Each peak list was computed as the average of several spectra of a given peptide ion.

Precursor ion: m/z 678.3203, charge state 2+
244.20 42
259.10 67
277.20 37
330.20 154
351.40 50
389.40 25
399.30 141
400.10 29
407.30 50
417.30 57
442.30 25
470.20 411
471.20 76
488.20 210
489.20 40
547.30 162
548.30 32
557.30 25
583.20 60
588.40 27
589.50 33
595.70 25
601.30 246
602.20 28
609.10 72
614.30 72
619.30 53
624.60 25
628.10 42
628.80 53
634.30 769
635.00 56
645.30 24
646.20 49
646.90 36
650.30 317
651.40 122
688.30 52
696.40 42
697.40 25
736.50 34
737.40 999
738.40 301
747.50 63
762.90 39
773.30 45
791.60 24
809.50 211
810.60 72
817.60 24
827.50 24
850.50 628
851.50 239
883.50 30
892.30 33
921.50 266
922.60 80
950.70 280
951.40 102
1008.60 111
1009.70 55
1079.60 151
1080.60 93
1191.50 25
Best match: EM(ox)ASALSCPVGFK
Certainty: firm
PTMs: oxidation on M2; Calculated monoisotopic mass: 1354.6261 Da; Bond coverage: 7 of 12; Source protein: Phospho-2-dehydro-3-deoxyheptonate aldolase, Trp-sensitive (aroH, P00887); Location: 173-185; Species: Escherichia coli; Order not shown by the fragments: E1-M2, P9-K13
Explained peaks:
244.20 42 none
259.10 67 b2-H2O
277.20 37 none
330.20 154 b3-H2O
351.40 50 none
389.40 25 none
399.30 141 none
400.10 29 none
407.30 50 none
417.30 57 none
442.30 25 none
470.20 411 none
471.20 76 none
488.20 210 b5-H2O
489.20 40 none
547.30 162 y5
548.30 32 y5 isotope
557.30 25 none
583.20 60 none
588.40 27 none
589.50 33 none
595.70 25 none
601.30 246 b6-H2O
602.20 28 b6-H2O isotope
609.10 72 none
614.30 72 none
619.30 53 b6
624.60 25 none
628.10 42 none
628.80 53 none
634.30 769 none
635.00 56 none
645.30 24 none
646.20 49 none
646.90 36 none
650.30 317 y6
651.40 122 y6 isotope
688.30 52 b7-H2O
696.40 42 none
697.40 25 none
736.50 34 none
737.40 999 y7
738.40 301 y7 isotope
747.50 63 none
762.90 39 none
773.30 45 none
791.60 24 none
809.50 211 b8
810.60 72 b8 isotope
817.60 24 none
827.50 24 none
850.50 628 y8
851.50 239 y8 isotope
883.50 30 none
892.30 33 none
921.50 266 y9
922.60 80 y9 isotope
950.70 280 none
951.40 102 none
1008.60 111 y10
1009.70 55 y10 isotope
1079.60 151 y11
1080.60 93 y11 isotope
1191.50 25 b12-H2O

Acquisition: The sample originates from Escherichia coli. Fragmentation: CID. Fragment masses are of low resolution, good to about 0.5 m/z.